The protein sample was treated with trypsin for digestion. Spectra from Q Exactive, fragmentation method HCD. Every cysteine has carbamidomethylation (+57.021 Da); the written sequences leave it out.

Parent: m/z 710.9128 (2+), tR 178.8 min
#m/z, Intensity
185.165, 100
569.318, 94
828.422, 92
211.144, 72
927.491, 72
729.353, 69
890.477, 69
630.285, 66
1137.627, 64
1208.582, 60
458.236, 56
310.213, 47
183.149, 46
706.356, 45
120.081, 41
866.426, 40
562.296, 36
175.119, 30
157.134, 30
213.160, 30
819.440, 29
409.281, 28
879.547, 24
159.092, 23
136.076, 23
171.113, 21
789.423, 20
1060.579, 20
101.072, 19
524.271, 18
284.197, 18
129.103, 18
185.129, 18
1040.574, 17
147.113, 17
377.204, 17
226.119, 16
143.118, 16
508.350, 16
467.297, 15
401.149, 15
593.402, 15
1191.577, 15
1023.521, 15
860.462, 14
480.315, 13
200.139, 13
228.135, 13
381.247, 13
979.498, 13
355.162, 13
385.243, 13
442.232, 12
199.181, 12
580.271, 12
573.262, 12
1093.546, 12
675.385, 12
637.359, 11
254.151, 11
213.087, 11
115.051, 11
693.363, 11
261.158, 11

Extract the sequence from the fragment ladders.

The neutral mass of the precursor (m/z 710.9128, 2+) is 1419.811 Da.

Stepping through the y ions from the C-terminus, beginning from water plus a proton (19.018):
y1 175.119: +156.101 = R
y 458.236: +283.117 = maybe P + W; order not shown
y 573.262: +115.026 = D
y 630.285: +57.023 = G
y 729.353: +99.068 = V
y 828.422: +99.069 = V
y 927.491: +99.069 = V
y 1040.574: +113.083 = L/I
y 1137.627: +97.053 = P
What remains between the final y ion and the whole peptide (MH+)? 283.19 = a gap (residues unknown)

Take a proton (1.007) as the start and read the b series from the N-terminus:
b2 171.113: +170.106 = maybe A + V, or G + L/I; order not shown
b3 284.197: +113.084 = L/I
b4 381.247: +97.050 = P
b6 593.402: +212.155 = maybe L/I + V; order not shown

So far the sequence reads <170.106>LPLVVVGD<283.117>R, with masses in place of the unread parts. L stands for leucine or isoleucine, which have the same mass.

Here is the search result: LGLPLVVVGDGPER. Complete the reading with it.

170.106 = LG (calculated 170.106)
283.117 = GPE (calculated 283.117)
The whole peptide comes to 1419.809 Da, against 1419.811 measured.

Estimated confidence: very strong
Ions assigned: 175.119 y1+; 458.236 y4+; 573.262 y5+; 630.285 y6+; 729.353 y7+; 828.422 y8+; 927.491 y9+; 1040.574 y10+; 1137.627 y11+; 569.318 y11++; 171.113 b2+; 284.197 b3+; 381.247 b4+; 593.402 b6+; 143.118 a2+; 310.213 PLV internal; 409.281 PLVV internal; 508.350 PLVVV internal
Likely interfering peptide: LVDNLNDLFTEK, 2+, precursor 710.87. Ions: 147.113 y1+; 213.160 b2+; 377.204 y3+; 442.232 b4+; 524.271 y4+; 637.359 y5+; 866.426 y7+; 1093.546 y9+; 1208.582 y10+